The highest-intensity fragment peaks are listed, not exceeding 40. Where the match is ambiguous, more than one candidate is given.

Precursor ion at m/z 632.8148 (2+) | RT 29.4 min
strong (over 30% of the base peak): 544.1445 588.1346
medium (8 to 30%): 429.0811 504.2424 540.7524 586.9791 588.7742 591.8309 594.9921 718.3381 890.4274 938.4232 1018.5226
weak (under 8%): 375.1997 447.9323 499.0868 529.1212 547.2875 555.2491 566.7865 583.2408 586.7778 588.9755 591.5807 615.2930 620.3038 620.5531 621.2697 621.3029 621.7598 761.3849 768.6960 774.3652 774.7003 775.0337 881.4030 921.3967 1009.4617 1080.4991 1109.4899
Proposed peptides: {"LAAAGYDVEKNN": "99%"}
Molecular formula: C54H85N15O20; Calculated monoisotopic mass: 1263.6095 Da; Precursor error: +4.4 ppm; Matched intensity: 28%; Neutral mass: 1263.615 Da; Order not fixed by the main ion series: L1-A2, D7-V8
Explained peaks:
375.20	y3+
504.24	y4+
540.75	y10++
547.29	b6+
566.79	b11++
718.34	y6+
761.38	b8+
881.40	y7+
890.43	b9+
921.40	y8-NH3+
938.42	y8+
1009.46	y9+
1018.52	b10+
1080.50	y10+

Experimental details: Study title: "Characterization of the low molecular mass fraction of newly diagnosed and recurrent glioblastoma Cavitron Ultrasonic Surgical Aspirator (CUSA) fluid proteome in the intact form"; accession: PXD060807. The sample material stems from Homo sapiens. Sample details: material: CUSA fluid from 5-ALA negative periphery; clinical group: newly diagnosed glioblastoma; extract: <10 kDa filtrate, intact peptides (FASP); pooling: pooled across patients. The analysis was done without digesting the sample with a protease. Measured on LTQ Orbitrap Elite.